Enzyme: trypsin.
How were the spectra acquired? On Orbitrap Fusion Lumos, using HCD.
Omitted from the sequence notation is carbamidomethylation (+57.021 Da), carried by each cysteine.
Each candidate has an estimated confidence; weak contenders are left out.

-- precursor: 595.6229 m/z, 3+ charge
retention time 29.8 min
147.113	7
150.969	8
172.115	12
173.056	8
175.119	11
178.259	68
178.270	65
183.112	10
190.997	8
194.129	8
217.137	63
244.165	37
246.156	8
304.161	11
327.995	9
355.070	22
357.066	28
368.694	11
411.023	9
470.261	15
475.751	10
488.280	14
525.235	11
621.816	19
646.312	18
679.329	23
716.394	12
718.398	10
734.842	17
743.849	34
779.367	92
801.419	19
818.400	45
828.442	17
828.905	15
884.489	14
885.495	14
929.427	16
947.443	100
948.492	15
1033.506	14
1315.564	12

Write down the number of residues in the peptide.
The peptide has 17 residues.

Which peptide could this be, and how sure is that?
GAVAEDGDELKTEPEPK [0.99]

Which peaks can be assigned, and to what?
m/z 147.113: y1
m/z 244.165: y2
m/z 470.261: y4
m/z 828.442: y7
m/z 621.816: y11^2
m/z 679.329: y12^2
m/z 743.849: y13^2
m/z 779.367: y14^2
m/z 828.905: y15^2
m/z 734.842: y13-H2O^2
m/z 525.235: b6-H2O

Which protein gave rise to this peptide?
DNA repair nuclease/redox regulator APEX1 (APEX1, A0A096NNL1, Papio anubis), residues 8 to 24.

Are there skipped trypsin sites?
1, located after K11.